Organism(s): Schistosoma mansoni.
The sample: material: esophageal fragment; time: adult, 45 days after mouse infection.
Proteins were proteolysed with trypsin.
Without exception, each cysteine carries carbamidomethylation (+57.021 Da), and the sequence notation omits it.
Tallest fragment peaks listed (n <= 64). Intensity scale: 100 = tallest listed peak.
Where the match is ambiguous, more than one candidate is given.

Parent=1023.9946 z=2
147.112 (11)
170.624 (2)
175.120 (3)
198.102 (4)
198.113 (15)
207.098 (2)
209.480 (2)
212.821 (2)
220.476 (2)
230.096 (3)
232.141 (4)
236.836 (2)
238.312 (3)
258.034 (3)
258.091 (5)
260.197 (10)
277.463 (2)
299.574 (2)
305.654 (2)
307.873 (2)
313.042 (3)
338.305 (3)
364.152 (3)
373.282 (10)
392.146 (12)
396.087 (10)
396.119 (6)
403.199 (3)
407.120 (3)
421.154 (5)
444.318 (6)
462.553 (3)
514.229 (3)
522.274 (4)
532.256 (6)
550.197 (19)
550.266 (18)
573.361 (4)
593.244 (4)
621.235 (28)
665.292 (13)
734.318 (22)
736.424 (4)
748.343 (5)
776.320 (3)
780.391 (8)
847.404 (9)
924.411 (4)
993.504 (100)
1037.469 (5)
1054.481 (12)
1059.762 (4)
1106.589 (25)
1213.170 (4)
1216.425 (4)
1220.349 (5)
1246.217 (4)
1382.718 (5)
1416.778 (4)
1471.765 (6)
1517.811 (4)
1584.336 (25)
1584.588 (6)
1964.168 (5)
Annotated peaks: y1+ = 147.112; y2+ = 260.197; y3+ = 373.282; y4+ = 444.318; y5+ = 573.361; y6+ = 736.424; y8+ = 993.504; y9+ = 1106.589; y11+ = 1382.718; b3+ = 403.199; b4+ = 550.266; b5+ = 665.292; b8+ = 1054.481; b4-H2O+ = 532.256; b6-H2O+ = 776.320; b8-NH3+ = 1037.469; a4+ = 522.274; internal PC-CO = 230.096; internal PC = 258.091; internal YEA = 364.152; internal FDE = 392.146; internal PCY = 421.154; internal PCYE = 550.197; internal PCYEA = 621.235; internal PCYEAI = 734.318
Assignment: (pyro)-QYKFDEFLPCYEAILK
Assignment confidence: high, 99%
Precursor mass error: -3.0 ppm
Share of listed intensity explained: 64%
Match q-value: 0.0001
Measured neutral mass: 2045.975 Da
Order not shown by the fragments: Q1-K3, E6-F7, P9-C10